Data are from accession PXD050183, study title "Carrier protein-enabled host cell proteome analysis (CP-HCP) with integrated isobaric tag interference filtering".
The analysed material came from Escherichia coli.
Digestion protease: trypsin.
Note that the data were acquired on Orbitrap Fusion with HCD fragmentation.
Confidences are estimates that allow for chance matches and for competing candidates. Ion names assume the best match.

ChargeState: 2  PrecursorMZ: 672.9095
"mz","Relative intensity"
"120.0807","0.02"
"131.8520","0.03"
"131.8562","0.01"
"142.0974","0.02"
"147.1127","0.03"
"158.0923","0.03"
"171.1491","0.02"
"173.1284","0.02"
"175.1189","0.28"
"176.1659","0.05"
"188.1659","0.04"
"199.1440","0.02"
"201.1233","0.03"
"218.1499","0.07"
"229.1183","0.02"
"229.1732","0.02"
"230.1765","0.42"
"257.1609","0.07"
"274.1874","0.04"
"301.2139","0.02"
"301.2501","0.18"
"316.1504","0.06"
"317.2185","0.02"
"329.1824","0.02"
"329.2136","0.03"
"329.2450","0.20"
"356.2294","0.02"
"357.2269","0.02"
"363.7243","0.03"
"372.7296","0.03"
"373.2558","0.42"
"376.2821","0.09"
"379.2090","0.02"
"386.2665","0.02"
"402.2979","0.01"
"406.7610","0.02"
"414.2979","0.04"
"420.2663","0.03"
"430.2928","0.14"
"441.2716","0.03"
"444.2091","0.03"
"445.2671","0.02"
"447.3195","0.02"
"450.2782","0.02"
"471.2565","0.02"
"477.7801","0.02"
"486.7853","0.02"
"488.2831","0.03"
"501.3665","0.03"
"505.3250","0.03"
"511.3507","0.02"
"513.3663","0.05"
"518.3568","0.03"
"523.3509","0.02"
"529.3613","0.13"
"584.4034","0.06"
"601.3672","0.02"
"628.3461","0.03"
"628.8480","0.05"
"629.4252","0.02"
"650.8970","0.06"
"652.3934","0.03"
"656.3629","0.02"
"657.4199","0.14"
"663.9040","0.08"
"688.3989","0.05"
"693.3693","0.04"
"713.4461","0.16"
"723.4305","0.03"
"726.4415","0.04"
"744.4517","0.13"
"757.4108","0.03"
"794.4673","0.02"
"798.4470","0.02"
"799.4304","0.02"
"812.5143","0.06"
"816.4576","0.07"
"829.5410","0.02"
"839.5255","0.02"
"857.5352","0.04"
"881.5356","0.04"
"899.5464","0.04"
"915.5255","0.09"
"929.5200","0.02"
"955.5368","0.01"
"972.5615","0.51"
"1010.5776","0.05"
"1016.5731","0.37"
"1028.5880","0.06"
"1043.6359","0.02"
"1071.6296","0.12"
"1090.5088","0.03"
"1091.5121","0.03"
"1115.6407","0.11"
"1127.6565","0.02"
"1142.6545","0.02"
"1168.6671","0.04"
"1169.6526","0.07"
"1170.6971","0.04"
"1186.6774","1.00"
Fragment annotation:
mz,ion
158.0923,y1-NH3
171.1491,internal-VV-CO
173.1284,internal-TV-CO
175.1189,y1
199.1440,internal-VV
201.1233,internal-TV
229.1183,internal-LD
257.1609,y2-NH3
274.1874,y2
316.1504,internal-SLD
329.1824,internal-TVQ
329.2450,b1
356.2294,y3-NH3
373.2558,y3
402.2979,a2
430.2928,b2
444.2091,internal-QSLD
471.2565,y4-NH3
488.2831,y4
501.3665,a3
511.3507,b3-H2O
529.3613,b3
601.3672,y5
657.4199,b4
663.9040,precursor-H2O++
688.3989,y6
726.4415,b5-H2O
744.4517,b5
798.4470,y7-H2O
799.4304,y7-NH3
816.4576,y7
829.5410,a6
839.5255,b6-H2O
857.5352,b6
915.5255,y8
955.5368,b7-NH3
972.5615,b7
1016.5731,y9
1043.6359,a8
1071.6296,b8
1170.6971,b9
Shortlist:
- (+229.16)-VTVQSLDVVR - 0.99
Elemental formula: C56[13C]4H106N15[15N]O18
Calculated mass: 1343.7976 Da
Error: +5.1 ppm
Explained intensity: 49%
Stretches of unproven order: none